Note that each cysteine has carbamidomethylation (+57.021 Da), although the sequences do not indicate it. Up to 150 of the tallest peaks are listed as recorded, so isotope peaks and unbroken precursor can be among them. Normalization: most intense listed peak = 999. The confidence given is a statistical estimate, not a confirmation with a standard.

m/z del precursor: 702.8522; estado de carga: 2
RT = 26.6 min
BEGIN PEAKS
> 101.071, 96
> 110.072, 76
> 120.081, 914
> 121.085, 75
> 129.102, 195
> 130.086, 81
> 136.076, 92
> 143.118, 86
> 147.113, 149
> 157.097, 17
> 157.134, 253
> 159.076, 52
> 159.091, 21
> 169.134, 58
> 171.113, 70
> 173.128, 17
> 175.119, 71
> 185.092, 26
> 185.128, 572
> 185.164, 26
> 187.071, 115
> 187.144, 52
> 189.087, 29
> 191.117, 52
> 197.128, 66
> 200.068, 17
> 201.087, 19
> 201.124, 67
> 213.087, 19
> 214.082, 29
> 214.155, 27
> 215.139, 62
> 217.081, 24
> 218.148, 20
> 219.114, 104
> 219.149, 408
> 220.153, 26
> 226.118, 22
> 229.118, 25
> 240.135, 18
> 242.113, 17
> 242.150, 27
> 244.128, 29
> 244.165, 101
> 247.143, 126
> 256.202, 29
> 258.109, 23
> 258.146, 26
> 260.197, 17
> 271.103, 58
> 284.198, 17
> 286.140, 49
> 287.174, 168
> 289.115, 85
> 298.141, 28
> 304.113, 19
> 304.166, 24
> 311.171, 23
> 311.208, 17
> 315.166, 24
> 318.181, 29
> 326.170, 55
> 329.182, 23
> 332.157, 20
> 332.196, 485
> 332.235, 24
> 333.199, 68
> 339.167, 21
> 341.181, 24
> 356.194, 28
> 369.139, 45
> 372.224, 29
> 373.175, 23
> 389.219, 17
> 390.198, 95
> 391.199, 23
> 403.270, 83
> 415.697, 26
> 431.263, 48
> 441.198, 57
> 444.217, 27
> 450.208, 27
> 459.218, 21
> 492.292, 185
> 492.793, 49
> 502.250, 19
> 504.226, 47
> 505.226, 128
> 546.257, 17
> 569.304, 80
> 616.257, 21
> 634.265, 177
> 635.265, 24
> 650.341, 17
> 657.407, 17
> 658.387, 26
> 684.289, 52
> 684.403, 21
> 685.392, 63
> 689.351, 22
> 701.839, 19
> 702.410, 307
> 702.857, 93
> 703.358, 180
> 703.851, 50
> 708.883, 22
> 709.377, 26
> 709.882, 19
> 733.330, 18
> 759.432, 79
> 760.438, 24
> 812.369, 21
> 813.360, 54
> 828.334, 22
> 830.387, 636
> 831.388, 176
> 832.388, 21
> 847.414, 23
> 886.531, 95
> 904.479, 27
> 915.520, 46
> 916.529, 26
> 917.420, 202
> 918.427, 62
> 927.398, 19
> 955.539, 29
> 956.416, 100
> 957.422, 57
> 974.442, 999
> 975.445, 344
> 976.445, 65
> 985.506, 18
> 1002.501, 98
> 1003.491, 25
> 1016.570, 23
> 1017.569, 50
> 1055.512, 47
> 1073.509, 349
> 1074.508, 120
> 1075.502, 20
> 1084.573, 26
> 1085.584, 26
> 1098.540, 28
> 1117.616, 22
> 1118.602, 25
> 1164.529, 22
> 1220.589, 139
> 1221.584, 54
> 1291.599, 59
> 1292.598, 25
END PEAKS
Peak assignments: imm(F) = 120.081; imm(F)+i = 121.085; y1-H2O = 129.102; y1-NH3 = 130.086; y1 = 147.113; internal VG = 157.097; a2 = 157.134; internal PV-CO = 169.134; internal SP = 185.092; b2 = 185.128; internal AF-CO = 191.117; internal PV = 197.128; internal VE-CO = 201.124; internal AF = 219.114; internal FV-CO = 219.149; internal FV-CO+i = 220.153; internal VGS-H2O = 226.118; internal VE = 229.118; internal GSP = 242.113; internal VGS = 244.128; internal FV = 247.143; y2-H2O = 258.146; internal FVG = 304.166; internal AFV = 318.181; internal PVE = 326.170; b3 = 332.196; b3+i = 333.199; internal VGSP = 341.181; y3-NH3 = 373.175; y3 = 390.198; internal FVGS = 391.199; a4 = 403.270; y7^2 = 415.697; b4 = 431.263; internal PVED = 441.198; y8-H2O^2 = 450.208; y8^2 = 459.218; y4 = 505.226; y5-H2O = 616.257; y5 = 634.265; y5+i = 635.265; precursor^2 = 702.857; y6 = 733.330; y7-H2O = 812.369; y7-NH3 = 813.360; y7 = 830.387; y7+i = 831.388; y7+2i = 832.388; y8 = 917.420; y8+i = 918.427; y9 = 974.442; y9+i = 975.445; y9+2i = 976.445; y10 = 1073.509; y10+i = 1074.508; y10+2i = 1075.502; y11 = 1220.589; y11+i = 1221.584
Proposed sequence: IAFVGSPVEDNEK (very high)
Chemical formula: C62H97N15O22; Precursor mass error: -2.4 ppm; Intensity explained: 66%; Cleavages seen: 10 of 12; Protein: 26S proteasome non-ATPase regulatory subunit 4 (PSMD4, P55036); Location: 110-122; Species: Homo sapiens; Precursor neutral mass: 1403.690 Da; Residues the ladder does not order: I1-A2, N11-E12
Probably mixed in: DAVTTGVTGAVNVAK, charge 2, m/z 701.88; its peaks: b2 = 187.071; y2 = 218.148; b3 = 286.140; y7 = 658.387; y8 = 759.432; y10 = 915.520; y11 = 1016.570; y12 = 1117.616

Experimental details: The sample originates from Homo sapiens. Conditions of this sample: run type: fraction series; strain: Hep3B; material: cells; health: hepatocellular carcinoma; method: Q Exactive, data-dependent LC-MS/MS; fraction: fraction 2. Fragmented by HCD.